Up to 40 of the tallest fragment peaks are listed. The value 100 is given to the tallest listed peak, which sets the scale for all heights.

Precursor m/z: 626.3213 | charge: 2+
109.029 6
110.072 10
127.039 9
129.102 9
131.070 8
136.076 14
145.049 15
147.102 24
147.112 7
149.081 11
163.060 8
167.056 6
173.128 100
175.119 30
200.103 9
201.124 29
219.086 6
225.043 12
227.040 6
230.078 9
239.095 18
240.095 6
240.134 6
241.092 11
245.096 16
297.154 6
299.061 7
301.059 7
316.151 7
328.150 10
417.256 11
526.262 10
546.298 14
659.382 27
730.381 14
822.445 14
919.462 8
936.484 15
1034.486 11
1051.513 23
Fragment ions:
- 175.12: y1
- 417.26: y3
- 546.30: y4
- 659.38: y5
- 822.45: y6
- 936.48: y7
- 1051.51: y8
- 526.26: y8++
- 201.12: b2
- 316.15: b3
- 919.46: y7-NH3
- 1034.49: y8-NH3
- 173.13: a2
- 230.08: int. DN
- 136.08: immonium Y
Candidates, best first: {"SLDNYLENKR": "99%"}
Chemical formula: C53H86N16O19
Mass error: +2.0 ppm
Backbone bonds with an ion: 7 of 9
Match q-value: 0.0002
From protein: Dynein-1-beta heavy chain, flagellar inner arm I1 complex (DHC10, Q9MBF8)
Location: 1565-1574
Taxon: Chlamydomonas reinhardtii
Order not shown by the fragments: S1-L2, N8-K9

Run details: Species of origin: Chlamydomonas reinhardtii. The sample: strain: 21gr (CC-1690, mt+); genotype: wild type; material: cilia. The proteins were cleaved with trypsin. The fragmentation method was HCD, and the measurements were made on Q Exactive HF.